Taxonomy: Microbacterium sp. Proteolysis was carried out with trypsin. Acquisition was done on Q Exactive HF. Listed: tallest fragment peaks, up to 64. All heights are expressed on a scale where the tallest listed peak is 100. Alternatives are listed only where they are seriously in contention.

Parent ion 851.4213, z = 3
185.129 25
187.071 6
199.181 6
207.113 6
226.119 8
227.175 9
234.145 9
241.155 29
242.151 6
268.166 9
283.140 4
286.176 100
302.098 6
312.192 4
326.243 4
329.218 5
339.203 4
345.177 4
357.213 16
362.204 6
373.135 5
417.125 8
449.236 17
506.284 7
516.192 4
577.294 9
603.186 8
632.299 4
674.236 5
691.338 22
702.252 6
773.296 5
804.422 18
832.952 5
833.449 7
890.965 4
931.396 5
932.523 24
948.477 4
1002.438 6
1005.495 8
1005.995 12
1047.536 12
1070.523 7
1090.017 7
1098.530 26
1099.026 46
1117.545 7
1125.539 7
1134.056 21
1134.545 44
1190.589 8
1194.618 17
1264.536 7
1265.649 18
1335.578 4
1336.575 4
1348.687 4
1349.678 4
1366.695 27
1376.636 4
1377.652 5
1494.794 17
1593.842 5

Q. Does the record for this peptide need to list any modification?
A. Nope.

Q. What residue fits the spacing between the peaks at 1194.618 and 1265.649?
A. Gap of 71.031 observed, consistent with residue mass 71.037 for alanine (A).

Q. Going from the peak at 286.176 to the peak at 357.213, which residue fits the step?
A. The separation is 71.037, consistent with alanine (A) at residue mass 71.037.

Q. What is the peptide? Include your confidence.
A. TALAGEDDDAVKTAFDKLNQSQSK [0.99]

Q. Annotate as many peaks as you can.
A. 185.129 int AL | 187.071 int GE | 234.145 y2 | 242.151 int LAG | 268.166 b3-H2O | 286.176 b3 | 302.098 int GED | 329.218 a4 | 339.203 b4-H2O | 345.177 y3-NH3 | 357.213 b4 | 362.204 y3 | 373.135 int AGED | 417.125 int GEDD | 449.236 y4 | 577.294 y5 | 691.338 y6 | 804.422 y7 | 832.952 y15(2+) | 833.449 y15(2+) isotope | 932.523 y8 | 1005.495 y18(2+) | 1005.995 y18(2+) isotope | 1047.536 y9 | 1090.017 y20-NH3(2+) | 1098.530 y20(2+) | 1099.026 y20(2+) isotope | 1125.539 y21-NH3(2+) | 1190.589 y22(2+) | 1194.618 y10 | 1265.649 y11 | 1348.687 y12-H2O | 1349.678 y12-NH3 | 1366.695 y12 | 1494.794 y13

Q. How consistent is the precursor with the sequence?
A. We calculate m/z 851.4207, so the error is +0.7 ppm.

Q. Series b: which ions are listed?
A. b3 and b4.

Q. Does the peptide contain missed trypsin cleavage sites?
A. The chain stayed uncut after K12 and K17, which makes 2.